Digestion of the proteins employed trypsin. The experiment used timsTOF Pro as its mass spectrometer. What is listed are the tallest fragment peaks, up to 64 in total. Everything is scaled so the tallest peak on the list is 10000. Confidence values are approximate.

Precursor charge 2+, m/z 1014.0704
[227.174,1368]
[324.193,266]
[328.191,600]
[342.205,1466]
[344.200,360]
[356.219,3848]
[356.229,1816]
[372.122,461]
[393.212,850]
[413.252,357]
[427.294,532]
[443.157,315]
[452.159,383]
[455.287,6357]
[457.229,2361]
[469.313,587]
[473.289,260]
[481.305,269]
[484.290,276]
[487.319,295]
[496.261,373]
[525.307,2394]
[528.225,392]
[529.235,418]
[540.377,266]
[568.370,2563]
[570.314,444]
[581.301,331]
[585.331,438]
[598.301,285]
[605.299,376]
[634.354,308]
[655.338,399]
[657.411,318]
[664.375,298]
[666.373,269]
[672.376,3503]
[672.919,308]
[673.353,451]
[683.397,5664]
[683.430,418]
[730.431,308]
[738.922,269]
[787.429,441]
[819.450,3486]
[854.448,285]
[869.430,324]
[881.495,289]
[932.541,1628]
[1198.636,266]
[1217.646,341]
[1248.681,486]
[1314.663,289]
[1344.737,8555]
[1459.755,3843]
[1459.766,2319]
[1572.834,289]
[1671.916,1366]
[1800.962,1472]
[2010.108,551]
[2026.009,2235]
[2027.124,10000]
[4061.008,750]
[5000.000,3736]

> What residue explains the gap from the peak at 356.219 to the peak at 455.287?
Here the gap is 99.068, a match for valine (V) with its residue mass of 99.068.

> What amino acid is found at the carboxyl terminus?
Lysine, K.

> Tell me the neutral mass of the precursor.
(m/z − 1.00728) × 2 = 2026.126 Da.

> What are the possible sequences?
IIEVLDPDTVIFFQLHK
Probability correct: 99%
Other possibilities: n/a

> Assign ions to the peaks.
- y4, 525.307
- y5 +F, 672.376
- y6 +F, 819.450
- y7 +I, 932.541
- y11, 1344.737
- y12 +D, 1459.755
- y13 +L, 1572.834
- y14 +V, 1671.916
- y15 +E, 1800.962
- b2 +II, 227.174
- b3 +E, 356.219
- b4 +V, 455.287
- b5 +L, 568.370
- b6 +D, 683.397
- a4, 427.294
- a5, 540.377
- precursor, 2027.124
- int IEV-H2O, 324.193
- int IEV, 342.205
- int EVLD, 457.229
- int PDTVIF, 673.353